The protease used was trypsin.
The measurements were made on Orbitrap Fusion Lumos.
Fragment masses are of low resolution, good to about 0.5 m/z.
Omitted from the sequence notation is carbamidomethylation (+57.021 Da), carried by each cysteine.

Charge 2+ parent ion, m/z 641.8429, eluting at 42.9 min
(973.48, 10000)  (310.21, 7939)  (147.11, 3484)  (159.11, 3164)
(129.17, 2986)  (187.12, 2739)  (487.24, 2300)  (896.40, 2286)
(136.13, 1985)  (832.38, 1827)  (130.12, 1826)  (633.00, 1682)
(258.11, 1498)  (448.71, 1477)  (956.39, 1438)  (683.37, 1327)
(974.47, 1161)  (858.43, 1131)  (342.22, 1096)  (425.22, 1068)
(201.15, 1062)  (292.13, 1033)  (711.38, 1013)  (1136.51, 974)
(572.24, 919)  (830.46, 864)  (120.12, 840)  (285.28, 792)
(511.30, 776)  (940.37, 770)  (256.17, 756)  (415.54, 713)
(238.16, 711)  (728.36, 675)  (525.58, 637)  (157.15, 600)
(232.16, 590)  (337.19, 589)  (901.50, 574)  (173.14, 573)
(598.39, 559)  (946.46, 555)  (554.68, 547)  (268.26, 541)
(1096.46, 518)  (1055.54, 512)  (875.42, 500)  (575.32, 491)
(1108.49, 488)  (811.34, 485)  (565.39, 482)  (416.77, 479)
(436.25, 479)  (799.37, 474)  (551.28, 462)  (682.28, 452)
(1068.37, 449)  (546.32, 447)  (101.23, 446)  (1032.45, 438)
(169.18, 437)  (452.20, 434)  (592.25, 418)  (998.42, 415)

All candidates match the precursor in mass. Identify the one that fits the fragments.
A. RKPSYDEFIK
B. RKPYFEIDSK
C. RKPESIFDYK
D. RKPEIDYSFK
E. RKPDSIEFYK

The peptide is RKPESIFDYK (C). b and y ions that find a matching peak: 5 for A, 6 for B, 14 for C, 7 for D and 8 for E.

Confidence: very high
Peak annotations: F immonium = 120.12, a1 or y1-18 = 129.17, Y immonium = 136.13, y1 = 147.11, b2-17 = 268.26, b2 = 285.28, y2-18 = 292.13, y2 = 310.21, y3 = 425.22, b8^2+ = 487.24, b4 = 511.30, y4 = 572.24, b5 = 598.39, precursor-18^2+ = 633.00, a6 = 683.37, b6 = 711.38, a7 = 830.46, b7 = 858.43, y7 = 901.50, b8-17 = 956.39, b8 = 973.48, b8 M+1 = 974.47, y8 = 998.42, y9-18 = 1108.49, b9 = 1136.51